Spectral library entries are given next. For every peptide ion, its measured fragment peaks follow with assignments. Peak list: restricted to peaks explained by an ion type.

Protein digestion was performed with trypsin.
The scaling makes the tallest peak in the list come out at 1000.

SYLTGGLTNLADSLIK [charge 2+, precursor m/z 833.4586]
x=129.101 y=471 = y1-H2O
x=136.075 y=558 = immonium Y
x=147.112 y=395 = y1
x=216.099 y=346 = internal TGG
x=223.108 y=959 = a2
x=228.135 y=290 = internal GGL
x=251.103 y=877 = b2
x=364.186 y=193 = b3
x=460.313 y=178 = y4
x=575.340 y=137 = y5
x=646.377 y=345 = y6
x=873.500 y=236 = y8
x=974.556 y=590 = y9
x=1144.647 y=302 = y11
x=1201.682 y=1000 = y12
x=1302.720 y=910 = y13
x=1415.819 y=225 = y14
ID confidence: very likely, 85%

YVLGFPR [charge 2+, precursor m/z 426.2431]
x=120.080 y=82 = immonium F
x=136.075 y=784 = immonium Y
x=175.119 y=46 = y1
x=235.144 y=623 = a2
x=255.145 y=207 = y2-NH3
x=263.139 y=120 = b2
x=272.171 y=66 = y2
x=419.241 y=32 = y3
x=476.262 y=329 = y4
x=589.346 y=1000 = y5
x=688.415 y=142 = y6
ID confidence: near certain, 99%